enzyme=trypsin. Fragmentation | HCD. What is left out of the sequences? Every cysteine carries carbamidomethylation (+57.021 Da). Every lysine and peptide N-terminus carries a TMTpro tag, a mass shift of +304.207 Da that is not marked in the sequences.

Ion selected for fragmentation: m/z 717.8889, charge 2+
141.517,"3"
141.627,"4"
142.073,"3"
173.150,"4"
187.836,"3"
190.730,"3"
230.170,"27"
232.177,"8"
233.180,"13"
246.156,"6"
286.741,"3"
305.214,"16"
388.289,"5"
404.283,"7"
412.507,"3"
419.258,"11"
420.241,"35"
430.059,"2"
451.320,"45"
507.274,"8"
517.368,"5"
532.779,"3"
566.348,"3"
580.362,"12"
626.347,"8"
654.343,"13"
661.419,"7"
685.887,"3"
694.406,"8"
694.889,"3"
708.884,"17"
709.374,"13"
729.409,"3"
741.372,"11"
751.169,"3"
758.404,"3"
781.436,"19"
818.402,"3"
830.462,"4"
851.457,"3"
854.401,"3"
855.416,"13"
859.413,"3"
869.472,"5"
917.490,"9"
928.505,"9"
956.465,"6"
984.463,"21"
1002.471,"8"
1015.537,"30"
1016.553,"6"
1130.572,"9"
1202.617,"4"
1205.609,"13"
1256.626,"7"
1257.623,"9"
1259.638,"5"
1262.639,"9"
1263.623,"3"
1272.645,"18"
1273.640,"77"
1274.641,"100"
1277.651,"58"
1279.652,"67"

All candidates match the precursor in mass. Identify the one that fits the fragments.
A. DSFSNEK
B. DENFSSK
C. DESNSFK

Best fit: A

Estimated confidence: confident, 99%
Fragment matches: 305.214 = tag ion; 420.241 = b1; 451.320 = y1; 507.274 = b2; 580.362 = y2; 626.347 = a3; 654.343 = b3; 694.406 = y3; 708.884 = parent-H2O++; 709.374 = parent-NH3++; 741.372 = b4; 781.436 = y4; 855.416 = b5; 928.505 = y5; 956.465 = a6; 984.463 = b6; 1015.537 = y6